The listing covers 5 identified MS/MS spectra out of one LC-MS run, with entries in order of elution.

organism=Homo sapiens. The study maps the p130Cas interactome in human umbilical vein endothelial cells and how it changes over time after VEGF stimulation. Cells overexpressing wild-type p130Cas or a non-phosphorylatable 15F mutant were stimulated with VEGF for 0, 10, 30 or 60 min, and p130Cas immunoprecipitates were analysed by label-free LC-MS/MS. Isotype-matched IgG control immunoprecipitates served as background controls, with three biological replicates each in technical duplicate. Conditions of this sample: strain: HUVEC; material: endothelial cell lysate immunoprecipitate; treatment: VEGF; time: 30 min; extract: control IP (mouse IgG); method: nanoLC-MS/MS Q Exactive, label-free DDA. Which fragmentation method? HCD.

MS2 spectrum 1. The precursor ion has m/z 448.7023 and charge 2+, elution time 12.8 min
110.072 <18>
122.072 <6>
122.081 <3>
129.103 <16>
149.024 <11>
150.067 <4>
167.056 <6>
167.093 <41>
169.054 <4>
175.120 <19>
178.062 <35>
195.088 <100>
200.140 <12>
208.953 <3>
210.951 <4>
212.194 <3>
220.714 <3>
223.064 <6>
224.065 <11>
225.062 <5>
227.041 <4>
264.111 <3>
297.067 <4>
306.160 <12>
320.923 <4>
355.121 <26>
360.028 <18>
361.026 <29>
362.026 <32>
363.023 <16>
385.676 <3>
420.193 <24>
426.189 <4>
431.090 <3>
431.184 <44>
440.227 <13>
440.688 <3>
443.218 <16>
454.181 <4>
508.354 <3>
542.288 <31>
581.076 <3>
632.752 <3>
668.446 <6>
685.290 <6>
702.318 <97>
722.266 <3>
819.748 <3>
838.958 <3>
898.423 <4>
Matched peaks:
- 175.120: y1 +R
- 306.160: y2 +M
- 443.218: y3 +H
- 542.288: y4 +V
- 702.318: y5 +C[Carbamidomethyl]
- 420.193: y6^2+ +H
- 195.088: b2 +GH
- 355.121: b3 +C[Carbamidomethyl]
- 426.189: y3-NH3
- 685.290: y5-NH3
- 167.093: a2
- 110.072: imm(H)
First choice: GHC[Carbamidomethyl]VHMR, 0.90

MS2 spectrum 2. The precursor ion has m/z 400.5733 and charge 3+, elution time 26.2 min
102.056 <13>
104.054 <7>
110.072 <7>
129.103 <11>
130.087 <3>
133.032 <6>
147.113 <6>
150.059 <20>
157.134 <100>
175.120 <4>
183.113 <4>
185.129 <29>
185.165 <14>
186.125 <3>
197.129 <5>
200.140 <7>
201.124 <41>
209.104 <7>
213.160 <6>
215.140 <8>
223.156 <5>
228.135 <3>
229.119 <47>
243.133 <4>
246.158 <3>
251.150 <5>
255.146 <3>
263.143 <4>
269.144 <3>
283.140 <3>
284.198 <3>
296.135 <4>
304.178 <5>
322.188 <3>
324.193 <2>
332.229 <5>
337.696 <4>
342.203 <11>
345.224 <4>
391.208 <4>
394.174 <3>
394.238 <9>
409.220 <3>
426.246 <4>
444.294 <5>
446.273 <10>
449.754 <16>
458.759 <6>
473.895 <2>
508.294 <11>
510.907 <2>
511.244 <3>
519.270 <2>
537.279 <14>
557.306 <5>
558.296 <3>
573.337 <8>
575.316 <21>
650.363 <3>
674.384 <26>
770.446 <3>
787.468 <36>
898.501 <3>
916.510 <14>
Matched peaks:
- 147.113: y1 +K
- 332.229: y3 +GK
- 446.273: y4 +N
- 575.316: y5 +E
- 674.384: y6 +V
- 337.696: y6^2+
- 787.468: y7 +L
- 394.238: y7^2+
- 916.510: y8 +E
- 458.759: y8^2+
- 508.294: y9^2+ +V
- 185.129: b2 +AI
- 284.198: b3 +V
- 129.103: y1-H2O
- 130.087: y1-NH3
- 557.306: y5-H2O
- 770.446: y7-NH3
- 898.501: y8-H2O
- 449.754: y8-H2O^2+
- 157.134: a2
- 185.165: int IV-CO
- 186.125: int GK
- 201.124: int VE-CO
- 213.160: int IV
- 215.140: int EL-CO
- 229.119: int VE
- 243.133: int EL
- 324.193: int IVE-H2O
- 342.203: int IVE
- 102.056: imm(E)
First choice: AIVELVENGKK, 0.99

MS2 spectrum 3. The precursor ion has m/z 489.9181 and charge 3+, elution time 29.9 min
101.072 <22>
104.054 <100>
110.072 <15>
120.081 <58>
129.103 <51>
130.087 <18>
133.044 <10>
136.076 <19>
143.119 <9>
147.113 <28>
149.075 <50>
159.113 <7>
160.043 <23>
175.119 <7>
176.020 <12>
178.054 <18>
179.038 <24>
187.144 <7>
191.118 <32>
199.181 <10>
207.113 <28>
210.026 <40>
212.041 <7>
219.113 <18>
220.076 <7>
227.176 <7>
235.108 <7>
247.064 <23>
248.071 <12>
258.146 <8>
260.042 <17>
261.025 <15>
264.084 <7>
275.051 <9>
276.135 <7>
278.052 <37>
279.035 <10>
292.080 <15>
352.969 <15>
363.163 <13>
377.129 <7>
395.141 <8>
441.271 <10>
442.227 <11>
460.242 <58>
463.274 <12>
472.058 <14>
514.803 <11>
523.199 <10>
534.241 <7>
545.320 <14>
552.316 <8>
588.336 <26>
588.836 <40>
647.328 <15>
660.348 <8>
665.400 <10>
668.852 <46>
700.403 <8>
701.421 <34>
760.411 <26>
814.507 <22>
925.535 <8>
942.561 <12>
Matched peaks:
- 147.113: y1 +K
- 460.242: y4 +PSE
- 588.336: y5 +K
- 701.421: y6 +L
- 814.507: y7 +I
- 942.561: y8 +Q
- 545.320: y9^2+ +F
- 588.836: y10^2+ +S
- 668.852: y11^2+ +C[Carbamidomethyl]
- 292.080: b2 +MC[Carbamidomethyl]
- 129.103: y1-H2O
- 130.087: y1-NH3
- 258.146: y2-H2O
- 442.227: y4-H2O
- 925.535: y8-NH3
- 463.274: y8-NH3^2+
- 264.084: a2
- 199.181: int IL-CO
- 207.113: int SF-CO
- 220.076: int C[Carbamidomethyl]S-CO
- 227.176: int IL
- 235.108: int SF
- 248.071: int C[Carbamidomethyl]S
- 276.135: int FQ
- 377.129: int C[Carbamidomethyl]SF-H2O
- 395.141: int C[Carbamidomethyl]SF
- 523.199: int C[Carbamidomethyl]SFQ
- 101.072: imm(Q)
- 104.054: imm(M)
- 120.081: imm(F)
- 133.044: imm(C(cam))
First choice: MC[Carbamidomethyl]SFQILKPSEK, 0.99

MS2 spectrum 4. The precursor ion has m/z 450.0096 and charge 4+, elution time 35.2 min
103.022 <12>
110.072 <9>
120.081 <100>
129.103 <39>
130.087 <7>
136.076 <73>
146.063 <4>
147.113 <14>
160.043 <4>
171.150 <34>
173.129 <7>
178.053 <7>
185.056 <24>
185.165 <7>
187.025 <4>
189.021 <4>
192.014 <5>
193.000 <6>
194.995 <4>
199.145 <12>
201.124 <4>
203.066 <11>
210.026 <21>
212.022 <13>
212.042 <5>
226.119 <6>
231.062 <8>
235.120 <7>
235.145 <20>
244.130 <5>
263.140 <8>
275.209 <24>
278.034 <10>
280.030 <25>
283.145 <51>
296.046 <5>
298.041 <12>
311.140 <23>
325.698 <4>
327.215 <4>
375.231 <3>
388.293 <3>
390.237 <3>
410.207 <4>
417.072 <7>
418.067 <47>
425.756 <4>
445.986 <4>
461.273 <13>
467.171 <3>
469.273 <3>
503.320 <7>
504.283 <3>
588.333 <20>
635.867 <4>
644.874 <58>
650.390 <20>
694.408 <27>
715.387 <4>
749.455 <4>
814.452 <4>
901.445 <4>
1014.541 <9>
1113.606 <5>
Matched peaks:
- 147.113: y1 +K
- 275.209: y2 +K
- 390.237: y3 +D
- 461.273: y4 +A
- 588.333: y11^2+
- 644.874: y12^2+ +L
- 694.408: y13^2+ +V
- 311.140: b2 +FY
- 410.207: b3 +V
- 129.103: y1-H2O
- 130.087: y1-NH3
- 635.867: y12-H2O^2+
- 283.145: a2
- 171.150: int VV-CO
- 173.129: int SI-CO
- 199.145: int VV
- 201.124: int SI
- 235.145: int YV-CO
- 244.130: int DK
- 263.140: int YV
- 327.215: int LGR
- 120.081: imm(F)
- 136.076: imm(Y)
First choice: FYVVLGRPGFSIADKK, 0.99

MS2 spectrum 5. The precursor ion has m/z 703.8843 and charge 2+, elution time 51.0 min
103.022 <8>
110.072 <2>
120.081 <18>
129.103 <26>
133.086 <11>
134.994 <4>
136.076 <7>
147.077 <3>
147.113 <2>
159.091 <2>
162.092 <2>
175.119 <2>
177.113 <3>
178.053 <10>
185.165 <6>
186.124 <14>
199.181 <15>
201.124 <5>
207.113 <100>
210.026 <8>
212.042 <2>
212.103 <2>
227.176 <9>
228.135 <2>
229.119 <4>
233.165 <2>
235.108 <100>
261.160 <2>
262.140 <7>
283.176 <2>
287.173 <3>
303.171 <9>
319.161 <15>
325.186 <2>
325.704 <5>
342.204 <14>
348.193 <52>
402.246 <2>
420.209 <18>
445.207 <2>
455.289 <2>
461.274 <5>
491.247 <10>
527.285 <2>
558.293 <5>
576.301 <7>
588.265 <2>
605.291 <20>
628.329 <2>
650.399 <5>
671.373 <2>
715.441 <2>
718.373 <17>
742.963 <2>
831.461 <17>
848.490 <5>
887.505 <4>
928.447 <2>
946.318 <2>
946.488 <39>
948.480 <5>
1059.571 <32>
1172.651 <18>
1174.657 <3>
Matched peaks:
- 262.140: y2 +KD
- 319.161: y3 +G
- 420.209: y4 +T
- 491.247: y5 +A
- 605.291: y6 +N
- 718.373: y7 +L
- 831.461: y8 +L
- 946.488: y9 +D
- 1059.571: y10 +L
- 1172.651: y11 +L
- 235.108: b2 +SF
- 348.193: b3 +L
- 461.274: b4 +L
- 576.301: b5 +D
- 588.265: y6-NH3
- 558.293: b5-H2O
- 671.373: b6-H2O
- 207.113: a2
- 186.124: int GK
- 199.181: int LL-CO
- 201.124: int LD-CO
- 227.176: int LL
- 228.135: int LN
- 229.119: int LD
- 233.165: int FL-CO
- 261.160: int FL
- 287.173: int TGK
- 342.204: int LLD
- 455.289: int LLDL
- 120.081: imm(F)
First choice: SFLLDLLNATGKD, 0.99